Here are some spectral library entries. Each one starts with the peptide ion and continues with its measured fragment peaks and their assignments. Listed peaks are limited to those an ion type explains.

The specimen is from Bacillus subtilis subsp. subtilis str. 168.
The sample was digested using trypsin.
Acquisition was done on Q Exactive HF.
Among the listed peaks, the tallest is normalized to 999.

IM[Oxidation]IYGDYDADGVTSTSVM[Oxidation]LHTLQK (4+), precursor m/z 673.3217
129.1023 405 y1-H2O
130.0864 119 y1-NH3
136.0757 999 immonium Y
138.0915 157 y2(2+)
147.1127 376 y1
159.0764 137 internal-DA-CO
173.1284 238 internal-VT-CO
187.0713 178 internal-DA
187.1441 132 internal-TL-CO
201.1235 303 internal-VT
215.1390 121 internal-TL
258.1449 142 y2-NH3
261.1265 371 b2
279.0975 351 internal-DY
302.0979 119 internal-DAD
374.2108 331 b3
537.2747 129 b4
587.3187 196 y10(2+)
630.8344 363 y11(2+)
649.3606 254 y12-CH4SO(2+)
681.3583 844 y12(2+)
681.8597 911 y12(2+) isotope
709.3224 225 b6
759.4036 538 y14(2+)
816.9161 333 y15(2+)
987.4130 211 b8
Conf.: 99%